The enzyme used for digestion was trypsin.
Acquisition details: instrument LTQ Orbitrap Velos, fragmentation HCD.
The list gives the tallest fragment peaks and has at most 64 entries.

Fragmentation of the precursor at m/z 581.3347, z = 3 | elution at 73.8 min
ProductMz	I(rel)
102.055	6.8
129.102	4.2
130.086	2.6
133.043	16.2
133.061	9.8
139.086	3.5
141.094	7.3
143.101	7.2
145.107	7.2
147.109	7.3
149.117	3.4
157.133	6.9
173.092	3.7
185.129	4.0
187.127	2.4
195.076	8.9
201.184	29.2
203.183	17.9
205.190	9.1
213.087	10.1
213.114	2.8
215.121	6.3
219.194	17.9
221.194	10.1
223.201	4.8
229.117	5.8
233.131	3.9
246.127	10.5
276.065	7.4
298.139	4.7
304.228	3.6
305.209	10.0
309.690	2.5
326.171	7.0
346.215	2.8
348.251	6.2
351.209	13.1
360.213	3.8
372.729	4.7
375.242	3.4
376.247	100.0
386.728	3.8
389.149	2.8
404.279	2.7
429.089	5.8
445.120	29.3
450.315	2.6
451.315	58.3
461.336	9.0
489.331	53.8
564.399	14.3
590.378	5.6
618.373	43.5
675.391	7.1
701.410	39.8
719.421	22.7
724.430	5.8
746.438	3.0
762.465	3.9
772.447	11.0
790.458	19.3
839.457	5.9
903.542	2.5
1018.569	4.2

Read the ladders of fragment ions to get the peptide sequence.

The precursor is at m/z 581.3347, its charge is 3+, and its neutral mass is 1740.982 Da.

The y series is read from the C-terminus and starts from water plus a proton (19.018):
y1 451.315: +432.297 = K(+304.21)
y2 564.399: +113.084 = L/I
y3 724.430: +160.031 = C(+57.02)
y4 839.457: +115.027 = D
Remaining mass between the last y ion and MH+: 902.53 = a gap that this step does not resolve

Starting from a proton (1.007), the b series reads from the N-terminus:
b1 376.247: +375.240 = A with the terminal +304.21
b2 489.331: +113.084 = L/I
b3 618.373: +129.042 = E
b4 719.421: +101.048 = T
b5 790.458: +71.037 = A
b6 903.542: +113.084 = L/I
b7 1018.569: +115.027 = D
The last b ion falls 705.41 short of MH+ minus water, which corresponds to a gap that this step does not resolve

Calculated mass 1740.991 Da; matched peptide (itraq8)-AIETALDC(cam)LK(itraq8). These steps cannot tell L from I.

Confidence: 0.99
Assigned peaks:
451.315	y1
564.399	y2
724.430	y3
839.457	y4
376.247	b1
489.331	b2
618.373	b3
719.421	b4
790.458	b5
903.542	b6
1018.569	b7
701.410	b4-H2O
772.447	b5-H2O
348.251	a1
461.336	a2
590.378	a3
762.465	a5
157.133	AL-CO internal
173.092	TA internal
185.129	AL internal
229.117	LD internal
276.065	DC(cam) internal
389.149	LDC(cam) internal
102.055	imm(E)
133.043	imm(C(cam))
305.209	intact tag